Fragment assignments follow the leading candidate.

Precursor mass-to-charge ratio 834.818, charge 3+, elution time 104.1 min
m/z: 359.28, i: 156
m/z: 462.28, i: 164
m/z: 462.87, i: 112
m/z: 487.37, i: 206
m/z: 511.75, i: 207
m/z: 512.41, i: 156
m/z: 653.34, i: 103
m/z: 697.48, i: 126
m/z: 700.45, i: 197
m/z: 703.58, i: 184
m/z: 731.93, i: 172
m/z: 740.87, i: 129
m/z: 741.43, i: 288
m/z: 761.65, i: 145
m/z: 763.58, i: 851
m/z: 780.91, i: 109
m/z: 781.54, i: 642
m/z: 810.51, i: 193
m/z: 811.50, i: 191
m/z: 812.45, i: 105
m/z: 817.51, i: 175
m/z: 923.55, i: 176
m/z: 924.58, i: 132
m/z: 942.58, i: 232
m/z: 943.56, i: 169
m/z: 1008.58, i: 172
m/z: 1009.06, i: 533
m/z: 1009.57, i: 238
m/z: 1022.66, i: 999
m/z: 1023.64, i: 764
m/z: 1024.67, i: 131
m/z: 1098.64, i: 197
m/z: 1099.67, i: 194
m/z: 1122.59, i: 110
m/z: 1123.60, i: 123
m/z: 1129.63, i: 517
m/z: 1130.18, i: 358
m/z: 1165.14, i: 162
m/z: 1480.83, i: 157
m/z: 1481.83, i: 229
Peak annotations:
* 359.28 = y3 +IAR
* 487.37 = y4 +Q
* 700.45 = y6 +NV
* 942.58 = y8 +LE
* 1098.64 = y10 +GV
* 1480.83 = y14
* 740.87 = y14++
* 697.48 = b4
* 810.51 = b5 +I
* 923.55 = b6 +L
* 1022.66 = b7 +V
* 653.34 = b10++ +PDA
* 780.91 = b13++ +VGV
* 1009.06 = b17++
* 1129.63 = b19++ +QI
* 1165.14 = b20++ +A
* 1009.57 = y20-NH3++ or y20-H2O++
* 943.56 = y8 isotope
* 1023.64 = b7 isotope
Assignment: [+304.2071]-YSAAILVPDAVGVLENVQIAR
Estimated confidence: high
Formula: C107[13C]7H189N27[15N]2O33 | Calculated mass: 2501.4178 Da | Share of listed intensity explained: 53% | Backbone bonds with an ion: 12 of 20 | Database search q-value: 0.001 | Species: Streptomyces formicae | Precursor neutral mass: 2501.432 Da | Termini: one end was not made by the enzyme | Residues the ladder does not order: Y1-A4, P8-A10, G12-V13, L14-E15, N16-V17

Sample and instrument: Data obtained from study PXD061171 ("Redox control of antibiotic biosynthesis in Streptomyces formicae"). The analysed material came from Streptomyces formicae. The sample: material: whole-cell biomass; medium: SFM agar; time: 5 days growth. Digestion enzyme: trypsin. Instrument: Orbitrap Eclipse (fragmentation by CID). Fragment masses are of low resolution, good to about 0.5 m/z.